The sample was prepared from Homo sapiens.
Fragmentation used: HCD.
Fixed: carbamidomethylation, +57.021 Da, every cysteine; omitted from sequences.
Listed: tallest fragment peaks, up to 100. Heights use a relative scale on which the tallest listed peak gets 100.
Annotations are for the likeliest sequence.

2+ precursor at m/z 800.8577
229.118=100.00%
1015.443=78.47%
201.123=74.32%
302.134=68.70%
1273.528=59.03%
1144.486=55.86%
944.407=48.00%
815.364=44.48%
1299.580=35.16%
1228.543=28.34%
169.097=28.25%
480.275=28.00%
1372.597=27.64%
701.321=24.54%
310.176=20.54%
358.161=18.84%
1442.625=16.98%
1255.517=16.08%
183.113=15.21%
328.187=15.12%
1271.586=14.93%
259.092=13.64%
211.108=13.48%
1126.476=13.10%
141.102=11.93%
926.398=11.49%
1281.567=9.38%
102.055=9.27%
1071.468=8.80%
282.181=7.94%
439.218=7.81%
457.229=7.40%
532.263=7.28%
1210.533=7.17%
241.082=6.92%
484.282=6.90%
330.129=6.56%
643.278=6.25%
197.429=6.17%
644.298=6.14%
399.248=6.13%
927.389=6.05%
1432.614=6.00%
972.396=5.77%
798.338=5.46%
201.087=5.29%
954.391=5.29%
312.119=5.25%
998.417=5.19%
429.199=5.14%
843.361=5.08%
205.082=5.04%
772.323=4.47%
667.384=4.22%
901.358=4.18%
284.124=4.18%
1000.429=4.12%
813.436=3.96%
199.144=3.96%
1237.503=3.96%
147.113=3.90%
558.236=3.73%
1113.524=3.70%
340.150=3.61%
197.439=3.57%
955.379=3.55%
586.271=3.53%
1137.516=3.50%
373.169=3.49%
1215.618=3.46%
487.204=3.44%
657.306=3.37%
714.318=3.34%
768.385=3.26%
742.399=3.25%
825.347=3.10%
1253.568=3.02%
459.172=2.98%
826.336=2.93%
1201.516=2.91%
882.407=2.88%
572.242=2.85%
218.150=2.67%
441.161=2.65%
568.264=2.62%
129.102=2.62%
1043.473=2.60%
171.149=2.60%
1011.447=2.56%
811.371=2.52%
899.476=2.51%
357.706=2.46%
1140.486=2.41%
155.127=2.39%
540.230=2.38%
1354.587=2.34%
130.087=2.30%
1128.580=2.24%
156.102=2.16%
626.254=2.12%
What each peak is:
205.082 y2+ +AN[Deamidated]
302.134 y3+ +P
373.169 y4+ +A
644.298 y6+ +RD
701.321 y7+ +G
815.364 y8+ +N
944.407 y9+ +E
1015.443 y10+ +A
1144.486 y11+ +E
1273.528 y12+ +E
1372.597 y13+ +V
229.118 b2+ +EV
328.187 b3+ +V
457.229 b4+ +E
586.271 b5+ +E
657.306 b6+ +A
1113.524 b10+
1228.543 b11+ +D
1299.580 b12+ +A
284.124 y3-H2O+
798.338 y8-NH3+
926.398 y9-H2O+
998.417 y10-NH3+
1126.476 y11-H2O+
1255.517 y12-H2O+
1354.587 y13-H2O+
211.108 b2-H2O+
310.176 b3-H2O+
439.218 b4-H2O+
568.264 b5-H2O+
1210.533 b11-H2O+
1281.567 b12-H2O+
102.055 a1+
201.123 a2+
1271.586 a12+
141.102 internal AP-CO
169.097 internal AP
171.149 internal VV-CO
199.144 internal VV
201.087 internal EA
241.082 internal EE-H2O
259.092 internal EE
312.119 internal EEA-H2O
330.129 internal EEA
340.150 internal VEE-H2O
358.161 internal VEE
429.199 internal VEEA
459.172 internal EEAE
Best match: EVVEEAENGRDAPAN[Deamidated], 99%
Modifications: deamidation on N15
Molecular formula: C64H101N19O29
Calculated mass: 1599.7013 Da
Matched intensity: 79%
Cleavages seen: 12 of 14
From protein: Prothymosin alpha (PTMA, P06454)
Location: 22-36
Species: Homo sapiens
Order not shown by the fragments: E1-V2, A14-N15